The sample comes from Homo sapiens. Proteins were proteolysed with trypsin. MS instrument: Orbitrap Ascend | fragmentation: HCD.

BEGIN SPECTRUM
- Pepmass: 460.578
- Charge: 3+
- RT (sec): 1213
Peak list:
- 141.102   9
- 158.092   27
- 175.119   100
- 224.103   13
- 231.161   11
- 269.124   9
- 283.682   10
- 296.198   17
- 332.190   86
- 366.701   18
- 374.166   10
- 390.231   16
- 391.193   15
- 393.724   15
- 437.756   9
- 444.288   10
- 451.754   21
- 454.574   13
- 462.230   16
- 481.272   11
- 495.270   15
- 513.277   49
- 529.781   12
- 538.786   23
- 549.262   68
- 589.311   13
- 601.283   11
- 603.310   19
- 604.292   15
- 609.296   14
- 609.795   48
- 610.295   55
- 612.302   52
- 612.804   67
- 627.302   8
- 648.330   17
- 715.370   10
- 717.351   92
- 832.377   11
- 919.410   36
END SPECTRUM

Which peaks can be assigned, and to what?
175.12 → y1 +R
391.19 → y3 +SE
462.23 → y4 +A
549.26 → y5 +S
648.33 → y6 +V
717.35 → y7 +S[Dehydrated]
832.38 → y8 +D
919.41 → y9 +S
231.16 → b1++ +[TMTpro]-R
332.19 → b3++ +SD
366.70 → b4++ +S[Dehydrated]
495.27 → b7++ +VSA
538.79 → b8++ +S
603.31 → b9++ +E
158.09 → y1-NH3
374.17 → y3-NH3
715.37 → b4-NH3
529.78 → b8-H2O++
454.57 → prec-H2O+++

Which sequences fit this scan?
[TMTpro]-RSDS[Dehydrated]VSASER
Confidence: highly likely, 90%